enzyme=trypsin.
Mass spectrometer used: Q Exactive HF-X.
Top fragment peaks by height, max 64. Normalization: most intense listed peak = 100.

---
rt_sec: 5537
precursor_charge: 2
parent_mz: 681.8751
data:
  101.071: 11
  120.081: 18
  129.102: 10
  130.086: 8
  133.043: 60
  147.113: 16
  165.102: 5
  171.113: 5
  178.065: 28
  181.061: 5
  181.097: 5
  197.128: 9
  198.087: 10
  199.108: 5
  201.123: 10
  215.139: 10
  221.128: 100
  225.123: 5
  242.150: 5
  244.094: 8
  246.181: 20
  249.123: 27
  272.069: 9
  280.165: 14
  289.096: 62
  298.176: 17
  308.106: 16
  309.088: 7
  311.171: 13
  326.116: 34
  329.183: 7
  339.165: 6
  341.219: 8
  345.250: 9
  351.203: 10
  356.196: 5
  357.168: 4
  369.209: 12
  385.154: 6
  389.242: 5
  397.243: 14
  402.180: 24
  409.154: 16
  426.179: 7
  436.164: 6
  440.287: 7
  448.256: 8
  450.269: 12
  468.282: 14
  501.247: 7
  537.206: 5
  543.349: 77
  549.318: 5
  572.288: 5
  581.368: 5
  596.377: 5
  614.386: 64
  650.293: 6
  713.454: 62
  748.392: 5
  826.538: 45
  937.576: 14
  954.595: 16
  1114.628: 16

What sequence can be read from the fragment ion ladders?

The precursor, m/z 681.8751 with charge state 2+, has neutral mass 1361.736 Da.

y series | from C-terminus | start H2O + H+ (19.018):
y1 147.113: +128.095 = K
y2 246.181: +99.068 = V
y3 345.250: +99.069 = V
y5 543.349: +198.099 = a gap that may be P + T (this step gives no order)
y6 614.386: +71.037 = A
y7 713.454: +99.068 = V
y8 826.538: +113.084 = L/I
y9 954.595: +128.057 = Q
y10 1114.628: +160.033 = C(+57.02)
MH+ exceeds the last y ion by 248.11, corresponding to a gap that may be F + T (this step gives no order)

The b series goes from the N-terminus, and its starting value is a proton (1.007):
b2 249.123: +248.116 = a gap that may be F + T (this step gives no order)
b3 409.154: +160.031 = C(+57.02)
b5 650.293: +241.139 = a gap that may be L/I + Q (this step gives no order)

Reading, N- to C-terminus: [gap 248.116]C[Carbamidomethyl]QLVA[gap 198.099]VVK (unresolved stretches are given as masses). Any L could be I.

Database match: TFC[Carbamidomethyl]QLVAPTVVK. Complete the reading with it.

The gap of 248.116 is TF, calculated 248.116.
The gap of 198.099 is PT, calculated 198.100.
The whole peptide comes to 1361.738 Da, against 1361.736 measured.

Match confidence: 99%
Annotated peaks: a2 221.128, y5 543.349, y6 614.386, y7 713.454, internal-C[Carbamidomethyl]Q 289.096, Imm-C(cam) 133.043, y8 826.538, b2 249.123, internal-C[Carbamidomethyl]QL 402.180, y2 246.181, Imm-F 120.081, internal-PTV 298.176, y1 147.113, y10 1114.628, y9 954.595, internal-FC[Carbamidomethyl] 308.106, b3 409.154, internal-PTV-H2O 280.165, y9-NH3 937.576, internal-PTVV 397.243, Imm-Q 101.071, y1-H2O 129.102, internal-TV 201.123, y3 345.250, y1-NH3 130.086, internal-QLV 341.219, internal-C[Carbamidomethyl]QLV 501.247, b5 650.293, internal-FC[Carbamidomethyl]Q 436.164, internal-VA 171.113, internal-QL 242.150, internal-PT 199.108, internal-PT-H2O 181.097, y6-H2O 596.377